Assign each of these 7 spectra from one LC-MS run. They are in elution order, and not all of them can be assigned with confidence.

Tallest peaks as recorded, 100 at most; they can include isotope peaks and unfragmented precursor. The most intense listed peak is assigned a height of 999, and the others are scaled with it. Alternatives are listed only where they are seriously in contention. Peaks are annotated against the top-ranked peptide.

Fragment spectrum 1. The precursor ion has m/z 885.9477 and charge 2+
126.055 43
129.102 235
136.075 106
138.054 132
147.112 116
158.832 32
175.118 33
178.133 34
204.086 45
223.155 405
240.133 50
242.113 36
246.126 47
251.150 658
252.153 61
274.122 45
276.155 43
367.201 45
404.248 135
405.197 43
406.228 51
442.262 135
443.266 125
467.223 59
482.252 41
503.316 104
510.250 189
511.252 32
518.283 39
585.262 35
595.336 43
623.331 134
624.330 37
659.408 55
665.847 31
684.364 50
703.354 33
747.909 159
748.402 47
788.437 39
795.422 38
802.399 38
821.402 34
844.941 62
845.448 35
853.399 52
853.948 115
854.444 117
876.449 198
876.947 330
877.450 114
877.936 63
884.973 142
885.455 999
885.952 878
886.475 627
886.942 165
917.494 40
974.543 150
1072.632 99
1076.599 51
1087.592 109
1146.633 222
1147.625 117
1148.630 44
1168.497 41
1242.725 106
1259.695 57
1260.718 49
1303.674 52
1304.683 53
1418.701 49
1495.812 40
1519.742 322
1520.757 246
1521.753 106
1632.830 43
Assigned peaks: none
Call: unknown
Seems to contain ions of: C[Carbamidomethyl]IVHIATPSVTAISATK/2 at m/z 884.98, with y1 147.112, b2 274.122, y4 406.228, b4 510.250, b5 623.331, b7 795.422, y12 1146.633

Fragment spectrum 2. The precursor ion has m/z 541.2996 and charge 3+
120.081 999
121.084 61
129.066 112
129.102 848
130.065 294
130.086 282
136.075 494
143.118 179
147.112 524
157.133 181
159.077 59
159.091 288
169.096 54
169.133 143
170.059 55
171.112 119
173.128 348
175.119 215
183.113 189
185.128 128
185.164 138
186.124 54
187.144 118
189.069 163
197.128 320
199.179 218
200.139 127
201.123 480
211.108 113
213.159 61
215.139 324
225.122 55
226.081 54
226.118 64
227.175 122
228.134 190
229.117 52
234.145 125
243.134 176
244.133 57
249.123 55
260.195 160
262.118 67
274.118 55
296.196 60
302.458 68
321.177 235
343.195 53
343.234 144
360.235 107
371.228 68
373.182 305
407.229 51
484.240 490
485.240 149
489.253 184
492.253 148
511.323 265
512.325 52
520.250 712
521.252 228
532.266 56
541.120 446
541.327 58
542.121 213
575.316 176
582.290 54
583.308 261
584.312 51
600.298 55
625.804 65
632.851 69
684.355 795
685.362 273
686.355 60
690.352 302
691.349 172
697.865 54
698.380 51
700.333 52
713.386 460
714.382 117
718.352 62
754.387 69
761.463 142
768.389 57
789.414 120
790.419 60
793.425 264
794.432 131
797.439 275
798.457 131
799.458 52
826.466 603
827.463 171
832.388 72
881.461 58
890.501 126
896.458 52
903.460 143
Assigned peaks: none
Call: not identified
Seems to contain ions of: AGVDKELLITVYSSK/3 at m/z 541.64, with b2 129.066, y1 147.112, b3 228.134, y2 234.145, y3 321.177, y4 484.240, y5 583.308, b6 600.298, y6 684.355, b7 713.386, y7 797.439, b8 826.466

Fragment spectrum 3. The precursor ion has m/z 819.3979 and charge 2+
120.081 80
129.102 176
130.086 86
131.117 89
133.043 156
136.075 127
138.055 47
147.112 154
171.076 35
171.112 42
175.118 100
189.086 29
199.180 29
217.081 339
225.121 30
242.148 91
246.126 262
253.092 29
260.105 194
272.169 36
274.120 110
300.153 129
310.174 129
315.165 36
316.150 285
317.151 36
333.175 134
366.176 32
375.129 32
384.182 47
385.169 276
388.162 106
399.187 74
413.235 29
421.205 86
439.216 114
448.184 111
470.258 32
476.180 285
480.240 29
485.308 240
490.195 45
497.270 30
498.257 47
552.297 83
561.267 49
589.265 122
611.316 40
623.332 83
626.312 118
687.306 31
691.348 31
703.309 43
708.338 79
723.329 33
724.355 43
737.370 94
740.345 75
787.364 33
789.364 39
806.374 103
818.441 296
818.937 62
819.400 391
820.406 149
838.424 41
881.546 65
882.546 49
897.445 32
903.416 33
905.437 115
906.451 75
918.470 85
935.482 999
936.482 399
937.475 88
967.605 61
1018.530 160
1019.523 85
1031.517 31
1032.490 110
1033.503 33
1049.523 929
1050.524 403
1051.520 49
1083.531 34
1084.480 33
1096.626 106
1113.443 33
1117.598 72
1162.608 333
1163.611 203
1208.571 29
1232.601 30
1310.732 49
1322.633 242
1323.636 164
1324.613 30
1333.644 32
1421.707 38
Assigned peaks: none
Call: unassigned

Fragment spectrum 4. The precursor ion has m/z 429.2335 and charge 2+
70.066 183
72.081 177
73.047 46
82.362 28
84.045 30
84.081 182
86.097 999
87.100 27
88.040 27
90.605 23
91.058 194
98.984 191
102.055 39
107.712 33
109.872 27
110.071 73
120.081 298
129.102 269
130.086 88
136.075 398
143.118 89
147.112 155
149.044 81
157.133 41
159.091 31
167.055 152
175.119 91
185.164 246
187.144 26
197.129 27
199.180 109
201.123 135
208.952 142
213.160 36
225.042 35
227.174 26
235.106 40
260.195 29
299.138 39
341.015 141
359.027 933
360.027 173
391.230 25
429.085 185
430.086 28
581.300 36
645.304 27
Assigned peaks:
147.112,y1
260.195,y2
391.230,y3
201.123,b2
129.102,y1-18
130.086,y1-17
84.045,Imm-E-18
84.081,Imm-K-17
86.097,Imm-L/I
102.055,Imm-E
110.071,Imm-H
87.100,Imm-L/I iso1
Call: SIHEMLK (confidence 25%)

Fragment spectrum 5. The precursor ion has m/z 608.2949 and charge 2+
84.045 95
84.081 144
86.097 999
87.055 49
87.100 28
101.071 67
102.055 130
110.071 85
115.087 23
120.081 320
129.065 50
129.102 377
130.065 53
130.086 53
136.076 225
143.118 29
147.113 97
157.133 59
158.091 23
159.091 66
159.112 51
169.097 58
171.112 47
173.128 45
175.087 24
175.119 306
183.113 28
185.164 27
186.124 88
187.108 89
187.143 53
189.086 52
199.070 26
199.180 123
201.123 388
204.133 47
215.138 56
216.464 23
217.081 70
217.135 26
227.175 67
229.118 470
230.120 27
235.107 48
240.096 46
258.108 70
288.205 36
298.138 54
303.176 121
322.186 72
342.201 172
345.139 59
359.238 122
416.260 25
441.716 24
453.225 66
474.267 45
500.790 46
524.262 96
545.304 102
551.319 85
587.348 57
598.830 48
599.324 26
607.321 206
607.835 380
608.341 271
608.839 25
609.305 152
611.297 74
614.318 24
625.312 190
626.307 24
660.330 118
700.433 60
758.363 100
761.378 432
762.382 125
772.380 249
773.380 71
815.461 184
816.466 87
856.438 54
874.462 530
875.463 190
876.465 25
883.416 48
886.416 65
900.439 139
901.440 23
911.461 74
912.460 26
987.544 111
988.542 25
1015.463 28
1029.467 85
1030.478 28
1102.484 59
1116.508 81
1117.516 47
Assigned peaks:
175.119,y1
322.186,y2
453.225,y3
524.262,y4
625.312,y5
772.380,y6
900.439,y7
1029.467,y8
1116.508,y9
187.108,b2
158.091,y1-17
883.416,y7-17
441.716,y7-18(2+)
169.097,b2-18
298.138,b3-18
159.112,a2
345.139,int(SEQ)
84.045,Imm-E-18
101.071,Imm-Q
102.055,Imm-E
120.081,Imm-F
773.380,y6 iso1
901.440,y7 iso1
1030.478,y8 iso1
1117.516,y9 iso1
Call: VSEQFTAMFR (confidence 90%)
Likely interfering peptide: DLILTDEQLR/2 at m/z 608.33, with b2 229.118, b3 342.201, y3 416.260, y4 545.304, y5 660.330, y6 761.378, y7 874.462, y8 987.544

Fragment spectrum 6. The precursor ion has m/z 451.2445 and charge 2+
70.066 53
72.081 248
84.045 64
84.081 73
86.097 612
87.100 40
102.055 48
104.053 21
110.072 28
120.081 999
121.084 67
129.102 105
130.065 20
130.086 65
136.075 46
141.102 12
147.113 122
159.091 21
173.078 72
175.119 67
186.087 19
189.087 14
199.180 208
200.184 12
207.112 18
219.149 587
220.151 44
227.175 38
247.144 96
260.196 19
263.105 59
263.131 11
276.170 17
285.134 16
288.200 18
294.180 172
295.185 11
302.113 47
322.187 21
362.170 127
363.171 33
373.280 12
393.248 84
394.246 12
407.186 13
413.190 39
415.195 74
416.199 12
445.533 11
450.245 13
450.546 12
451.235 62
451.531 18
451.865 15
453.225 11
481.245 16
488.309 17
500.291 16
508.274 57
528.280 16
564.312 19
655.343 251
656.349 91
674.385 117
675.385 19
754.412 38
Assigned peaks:
147.113,y1
294.180,y2
393.248,y3
508.274,y4
655.343,y5
754.412,y6
247.144,b2
129.102,y1-18
130.086,y1-17
276.170,y2-18
219.149,a2
362.170,int(VFD)
72.081,Imm-V
84.081,Imm-K-17
120.081,Imm-F
121.084,Imm-F iso1
220.151,a2 iso1
295.185,y2 iso1
363.171,int(VFD) iso1
656.349,y5 iso1
Call: FVFDVFK (confidence 95%)

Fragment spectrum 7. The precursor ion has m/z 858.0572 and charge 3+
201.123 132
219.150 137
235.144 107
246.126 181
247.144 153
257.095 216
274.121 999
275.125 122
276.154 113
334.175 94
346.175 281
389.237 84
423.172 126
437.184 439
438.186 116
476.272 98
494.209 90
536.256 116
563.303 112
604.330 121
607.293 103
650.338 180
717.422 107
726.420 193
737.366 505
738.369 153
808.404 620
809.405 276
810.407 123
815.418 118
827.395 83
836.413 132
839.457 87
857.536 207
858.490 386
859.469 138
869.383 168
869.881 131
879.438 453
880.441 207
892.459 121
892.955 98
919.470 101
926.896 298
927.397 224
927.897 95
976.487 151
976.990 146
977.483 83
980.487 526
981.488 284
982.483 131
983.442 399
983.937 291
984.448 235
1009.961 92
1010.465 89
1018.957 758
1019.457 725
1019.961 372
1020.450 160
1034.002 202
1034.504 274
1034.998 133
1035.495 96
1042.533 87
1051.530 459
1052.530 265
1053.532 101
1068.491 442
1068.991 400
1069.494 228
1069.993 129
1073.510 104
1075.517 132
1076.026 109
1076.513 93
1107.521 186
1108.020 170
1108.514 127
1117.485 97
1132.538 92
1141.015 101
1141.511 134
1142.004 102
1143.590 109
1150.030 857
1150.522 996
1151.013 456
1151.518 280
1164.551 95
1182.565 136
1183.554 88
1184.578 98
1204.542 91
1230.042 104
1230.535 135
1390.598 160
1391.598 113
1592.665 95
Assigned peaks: none
Call: none found

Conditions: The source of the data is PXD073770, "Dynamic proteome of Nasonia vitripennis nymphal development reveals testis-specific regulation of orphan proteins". Organism of origin: Nasonia vitripennis. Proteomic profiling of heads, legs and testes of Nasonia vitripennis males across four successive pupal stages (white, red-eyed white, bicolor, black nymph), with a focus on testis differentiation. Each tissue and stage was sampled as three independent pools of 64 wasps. The proteins underwent trypsin digestion. The mass spectrometer used for acquisition was Q Exactive HF.